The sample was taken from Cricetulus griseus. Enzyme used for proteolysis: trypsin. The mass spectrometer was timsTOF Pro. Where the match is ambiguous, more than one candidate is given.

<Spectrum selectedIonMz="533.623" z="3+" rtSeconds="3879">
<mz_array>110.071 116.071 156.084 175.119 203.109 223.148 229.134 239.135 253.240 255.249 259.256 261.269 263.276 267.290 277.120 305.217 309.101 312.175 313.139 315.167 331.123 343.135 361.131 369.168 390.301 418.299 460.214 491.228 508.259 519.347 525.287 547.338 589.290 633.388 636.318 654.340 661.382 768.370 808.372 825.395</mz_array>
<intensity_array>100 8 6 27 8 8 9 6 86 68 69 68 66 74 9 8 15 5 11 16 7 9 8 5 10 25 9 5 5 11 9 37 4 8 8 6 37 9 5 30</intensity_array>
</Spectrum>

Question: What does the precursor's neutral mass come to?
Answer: The value is 1597.847 Da, the product of (m/z − 1.00728) and 3.

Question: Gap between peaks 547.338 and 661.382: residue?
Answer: The difference is 114.044, which corresponds to asparagine (N), residue mass 114.043.

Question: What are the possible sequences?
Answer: (tmtpro)-LENLGNENVHR - 99%

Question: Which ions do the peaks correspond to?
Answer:
| m/z | ion |
|---|---|
| 110.07 | imm H |
| 547.34 | b2 |
| 661.38 | b3 |
| 825.40 | y7 |
| 175.12 | y1 |
| 418.30 | b1 |
| 519.35 | a2 |
| 390.30 | a1 |
| 768.37 | y6 |
| 525.29 | y4 |
| 633.39 | a3 |
| 636.32 | y5-H2O |
| 654.34 | y5 |
| 808.37 | y7-NH3 |
| 508.26 | y4-NH3 |
| 312.18 | y2 |

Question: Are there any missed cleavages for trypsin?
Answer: It has none.

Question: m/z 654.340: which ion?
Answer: At m/z 654.340 the ion is y5, which denotes the last 5 residues (ENVHR), charge 1+.